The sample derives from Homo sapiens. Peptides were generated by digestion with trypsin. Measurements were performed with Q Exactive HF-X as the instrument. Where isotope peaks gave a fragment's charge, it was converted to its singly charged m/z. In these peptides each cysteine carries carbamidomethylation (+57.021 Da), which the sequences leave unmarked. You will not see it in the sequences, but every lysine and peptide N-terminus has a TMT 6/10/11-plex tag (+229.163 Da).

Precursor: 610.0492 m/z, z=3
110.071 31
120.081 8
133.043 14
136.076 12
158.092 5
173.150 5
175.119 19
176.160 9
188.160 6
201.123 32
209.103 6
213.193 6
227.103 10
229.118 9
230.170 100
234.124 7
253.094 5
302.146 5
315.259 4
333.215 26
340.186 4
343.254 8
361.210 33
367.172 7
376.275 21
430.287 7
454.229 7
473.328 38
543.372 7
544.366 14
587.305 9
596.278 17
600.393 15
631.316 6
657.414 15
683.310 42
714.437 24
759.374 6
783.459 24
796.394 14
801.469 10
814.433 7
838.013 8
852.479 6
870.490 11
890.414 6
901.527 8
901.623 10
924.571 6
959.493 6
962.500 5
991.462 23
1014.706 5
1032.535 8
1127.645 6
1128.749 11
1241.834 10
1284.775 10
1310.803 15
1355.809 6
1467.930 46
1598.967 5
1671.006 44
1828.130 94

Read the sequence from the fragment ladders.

With m/z 610.0492 and charge 3+, the precursor has a neutral mass of 1827.126 Da.

y series from the C-terminal end, starting value H2O + H+ (19.018):
y1 376.275: +357.257 = K(+229.16)
y2 473.328: +97.053 = P
y3 544.366: +71.038 = A
y4 901.623: +357.257 = K(+229.16)
y5 1014.706: +113.083 = L/I
y6 1128.749: +114.043 = N
y7 1241.834: +113.085 = L/I
y9 1467.930: +226.096 = possibly E + P
Going from the last y ion to the whole peptide (MH+): 360.20 = M with the terminal +229.16

Stepping through the b ions from the N-terminus, beginning from a proton (1.007):
b1 361.210: +360.203 = M with the terminal +229.16
b3 587.305: +226.095 = possibly E + P
b5 814.433: +227.128 = possibly A + R, or L/I + N, or Q + V
b7 1284.775: +470.342 = possibly K(+229.16) + L/I
b8 1355.809: +71.034 = A
(MH+ - H2O) less the final b ion: 454.31 = possibly K(+229.16) + P

Reading, N- to C-terminus: M<gap 226.095>LNLKAPK (unresolved stretches are given as masses). Leu and Ile weigh the same, so both are written L.

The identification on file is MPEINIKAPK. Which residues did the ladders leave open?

Gap 226.095 -> PE (226.095)
Peptide mass: 1827.126 Da (calculated).

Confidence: 0.99
What each peak is: 376.275 = y(1) | 473.328 = y(2) | 544.366 = y(3) | 901.623 = y(4) | 1014.706 = y(5) | 1128.749 = y(6) | 1241.834 = y(7) | 1467.930 = y(9) | 361.210 = b(1) | 587.305 = b(3) | 814.433 = b(5) | 1284.775 = b(7) | 1355.809 = b(8) | 333.215 = a(1) | 1828.130 = precursor | 340.186 = PEI internal | 454.229 = PEIN internal | 924.571 = PEINIK internal | 230.170 = tag ion